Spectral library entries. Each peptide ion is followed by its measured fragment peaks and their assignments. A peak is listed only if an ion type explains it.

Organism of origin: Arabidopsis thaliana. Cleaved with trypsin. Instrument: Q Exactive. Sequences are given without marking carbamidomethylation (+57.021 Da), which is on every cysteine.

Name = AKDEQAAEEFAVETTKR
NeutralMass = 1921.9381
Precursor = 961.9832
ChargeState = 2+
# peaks
[175.120,394] "y1"
[200.141,160] "b2"
[245.079,50] "DE internal"
[272.125,58] "AAE internal"
[297.159,52] "b3-H2O"
[315.168,240] "b3"
[373.139,80] "DEQ internal"
[401.172,53] "AAEE internal"
[404.262,51] "y3"
[426.204,68] "b4-H2O"
[505.311,311] "y4"
[555.250,51] "b5-NH3"
[572.276,195] "b5"
[625.289,49] "b6-H2O"
[634.355,308] "y5"
[643.313,209] "b6"
[714.351,62] "b7"
[733.431,227] "y6"
[804.460,407] "y7"
[804.905,61] "y14²⁺"
[843.392,68] "b8"
[862.422,214] "y15²⁺"
[926.473,82] "y16²⁺"
[951.538,462] "y8"
[952.981,178] "p-H2O²⁺"
[953.468,280] "p-NH3²⁺"
[972.436,148] "b9"
[1080.579,575] "y9"
[1119.508,57] "b10"
[1190.546,53] "b11"
[1209.620,798] "y10"
[1262.644,68] "y11-H2O"
[1280.656,1000] "y11"
[1351.694,841] "y12"
[1462.731,79] "y13-NH3"
[1479.765,285] "y13"
[1608.798,199] "y14"
[1723.832,217] "y15"
P(correct): 0.99

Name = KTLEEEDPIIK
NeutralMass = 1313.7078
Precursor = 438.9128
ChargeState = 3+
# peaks
[129.103,504] "y1-H2O"
[130.088,299] "y1-NH3"
[147.113,480] "y1"
[183.151,369] "PI-CO internal"
[187.145,226] "y3²⁺"
[211.146,387] "PI internal"
[212.142,86] "b2-H2O"
[213.089,48] "DP internal"
[213.125,85] "b2-NH3"
[215.141,152] "TL internal"
[227.068,60] "ED-H2O internal"
[235.672,457] "y4²⁺"
[241.083,291] "EE-H2O internal"
[243.135,45] "LE internal"
[245.078,54] "ED internal"
[259.092,57] "EE internal"
[260.198,727] "y2"
[324.231,85] "PII internal"
[325.227,57] "b3-H2O"
[326.173,169] "DPI internal"
[343.237,180] "b3"
[373.285,168] "y3"
[454.271,83] "b4-H2O"
[470.336,1000] "y4"
[472.279,197] "b4"
[583.312,60] "b5-H2O"
[585.365,183] "y5"
[601.321,235] "b5"
[714.408,142] "y6"
[845.391,67] "b7"
P(correct): 0.99